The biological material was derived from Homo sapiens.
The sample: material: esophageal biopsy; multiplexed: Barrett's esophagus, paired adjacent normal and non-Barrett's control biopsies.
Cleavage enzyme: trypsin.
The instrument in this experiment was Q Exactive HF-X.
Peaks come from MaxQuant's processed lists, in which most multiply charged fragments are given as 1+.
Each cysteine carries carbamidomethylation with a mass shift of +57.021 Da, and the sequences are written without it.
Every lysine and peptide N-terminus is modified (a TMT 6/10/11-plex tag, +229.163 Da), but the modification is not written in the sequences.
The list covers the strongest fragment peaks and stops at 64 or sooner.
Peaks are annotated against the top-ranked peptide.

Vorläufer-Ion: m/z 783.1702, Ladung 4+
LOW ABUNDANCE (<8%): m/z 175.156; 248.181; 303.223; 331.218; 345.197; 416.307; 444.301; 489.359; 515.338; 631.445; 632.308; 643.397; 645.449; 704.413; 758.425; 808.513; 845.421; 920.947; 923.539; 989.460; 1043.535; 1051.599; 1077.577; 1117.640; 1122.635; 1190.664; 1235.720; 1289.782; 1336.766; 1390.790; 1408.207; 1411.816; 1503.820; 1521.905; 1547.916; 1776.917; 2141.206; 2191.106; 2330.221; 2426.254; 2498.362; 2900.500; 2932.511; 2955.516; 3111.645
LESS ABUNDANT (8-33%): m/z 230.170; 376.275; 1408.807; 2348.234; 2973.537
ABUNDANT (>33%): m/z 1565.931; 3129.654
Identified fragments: 230.170 = tag ion | 376.275 = y1 | 632.308 = b4 | 704.413 = y4 | 758.425 = y9-H2O²⁺ | 920.947 = b12²⁺ | 989.460 = b7 | 1289.782 = y7 | 2141.206 = y12 | 2426.254 = b15 | 2498.362 = y15 | 3129.654 = precursor
Candidates, best first:
1) GTEDELDKYSEDLKDAQEK | probable, 90%
Modifications: only the fixed ones
Elemental formula: C124[13C]16H225N27[15N]4O48
Precursor error: -0.6 ppm
Explained intensity: 26%
Bond coverage: 5 of 18
Measured neutral mass: 3128.652 Da
Order taken from the database: G1-D4, E5-D7, K8-D12, L13-D15, A16-E18